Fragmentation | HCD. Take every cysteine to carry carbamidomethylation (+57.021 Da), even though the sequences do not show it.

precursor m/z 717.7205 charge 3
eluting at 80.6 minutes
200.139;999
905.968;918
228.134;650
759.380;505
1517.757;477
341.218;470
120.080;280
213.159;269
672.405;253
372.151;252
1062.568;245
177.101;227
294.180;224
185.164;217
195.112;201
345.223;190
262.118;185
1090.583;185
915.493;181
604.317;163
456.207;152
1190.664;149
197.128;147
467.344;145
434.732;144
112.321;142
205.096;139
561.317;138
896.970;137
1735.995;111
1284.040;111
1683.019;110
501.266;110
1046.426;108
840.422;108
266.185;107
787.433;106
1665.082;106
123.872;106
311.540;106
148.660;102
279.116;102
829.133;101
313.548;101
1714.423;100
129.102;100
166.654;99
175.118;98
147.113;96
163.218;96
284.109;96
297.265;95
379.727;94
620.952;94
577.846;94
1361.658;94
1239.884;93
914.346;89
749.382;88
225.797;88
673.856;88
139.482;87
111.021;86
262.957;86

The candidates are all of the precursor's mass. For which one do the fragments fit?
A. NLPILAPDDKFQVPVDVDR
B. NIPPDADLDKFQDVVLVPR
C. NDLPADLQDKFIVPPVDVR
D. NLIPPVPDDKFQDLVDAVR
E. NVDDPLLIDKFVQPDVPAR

Candidate D, NLIPPVPDDKFQDLVDAVR. Matches among the b and y ions: 3 for A, 2 for B, 2 for C, 12 for D and 1 for E.

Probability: 0.99
Peak labels: immonium F (120.080); y1+ (175.118); internal-LV-CO (185.164); internal-PP (195.112); internal-PV (197.128); a2+ (200.139); internal-LV (213.159); b2+ (228.134); internal-PPV (294.180); b3+ (341.218); y3+ (345.223); internal-PDDK (456.207); y16+++ (604.317); y6+ (672.405); b12-H2O++ (673.856); y13++ (759.380); y7+ (787.433); y16-H2O++ (896.970); y16++ (905.968); y8+ (915.493); y9+ (1062.568); y10+ (1190.664); y13+ (1517.757)